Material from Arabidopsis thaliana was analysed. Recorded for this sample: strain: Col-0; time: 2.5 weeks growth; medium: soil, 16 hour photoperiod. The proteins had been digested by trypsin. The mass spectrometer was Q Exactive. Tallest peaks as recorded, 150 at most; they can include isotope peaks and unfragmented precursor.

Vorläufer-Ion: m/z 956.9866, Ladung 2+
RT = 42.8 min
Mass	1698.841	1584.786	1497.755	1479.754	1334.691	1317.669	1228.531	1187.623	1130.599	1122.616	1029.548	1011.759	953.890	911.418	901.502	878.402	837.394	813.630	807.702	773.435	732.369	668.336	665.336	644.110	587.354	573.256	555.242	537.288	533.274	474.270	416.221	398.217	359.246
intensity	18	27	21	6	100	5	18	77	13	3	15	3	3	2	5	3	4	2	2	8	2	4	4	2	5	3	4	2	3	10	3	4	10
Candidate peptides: {"TLNSYFGTQQWIDLAR": 0.99}
PTMs: none
Molecular formula: C87H129N23O26
Calculated mass: 1911.9479 Da
Share of listed intensity explained: 82%
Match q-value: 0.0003
Measured neutral mass: 1911.959 Da
Residues whose order the peaks leave open: T1-L2, L14-R16
Annotated peaks: y3 at 359.246 | b4 at 416.221 | y4 at 474.270 | y5 at 587.354 | y6 at 773.435 | y7 at 901.502 | y8 at 1029.548 | y9 at 1130.599 | y10 at 1187.623 | y11-NH3 at 1317.669 | y11 at 1334.691 | y12-H2O at 1479.754 | y12 at 1497.755 | y13 at 1584.786 | y14 at 1698.841